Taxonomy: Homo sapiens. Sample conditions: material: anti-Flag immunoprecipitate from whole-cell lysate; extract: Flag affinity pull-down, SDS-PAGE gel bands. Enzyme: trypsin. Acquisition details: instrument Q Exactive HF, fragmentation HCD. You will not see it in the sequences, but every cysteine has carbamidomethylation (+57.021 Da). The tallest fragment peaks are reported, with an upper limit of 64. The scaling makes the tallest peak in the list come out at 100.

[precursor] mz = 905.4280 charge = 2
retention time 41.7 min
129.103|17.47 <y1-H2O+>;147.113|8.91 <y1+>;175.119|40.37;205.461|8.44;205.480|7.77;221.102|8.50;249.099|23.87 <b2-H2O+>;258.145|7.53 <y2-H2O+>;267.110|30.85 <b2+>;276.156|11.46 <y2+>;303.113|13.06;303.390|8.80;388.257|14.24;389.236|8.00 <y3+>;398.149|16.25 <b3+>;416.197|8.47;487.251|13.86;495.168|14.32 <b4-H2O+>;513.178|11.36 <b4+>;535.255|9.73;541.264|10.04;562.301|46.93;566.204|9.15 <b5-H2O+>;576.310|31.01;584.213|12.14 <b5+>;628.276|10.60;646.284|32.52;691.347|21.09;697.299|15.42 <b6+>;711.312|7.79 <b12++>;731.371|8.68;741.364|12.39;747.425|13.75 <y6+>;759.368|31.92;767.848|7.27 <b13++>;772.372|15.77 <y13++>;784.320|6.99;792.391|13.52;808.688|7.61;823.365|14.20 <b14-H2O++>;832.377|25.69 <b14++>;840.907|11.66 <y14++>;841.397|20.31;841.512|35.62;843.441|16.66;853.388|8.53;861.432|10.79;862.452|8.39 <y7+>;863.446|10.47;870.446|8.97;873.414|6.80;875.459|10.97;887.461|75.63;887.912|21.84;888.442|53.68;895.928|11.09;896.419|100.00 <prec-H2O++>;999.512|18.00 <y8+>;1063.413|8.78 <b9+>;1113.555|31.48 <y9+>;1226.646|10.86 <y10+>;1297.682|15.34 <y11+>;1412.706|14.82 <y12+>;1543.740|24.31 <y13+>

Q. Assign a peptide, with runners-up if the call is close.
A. EHMDAINHDTKELEK
Certainty: 99%

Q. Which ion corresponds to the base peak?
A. That's prec-H2O++ at m/z 896.419, in other words the whole peptide after loss of water.

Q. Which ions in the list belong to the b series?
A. b2, b3, b4, b5, b6, b9, b12, b13 and b14.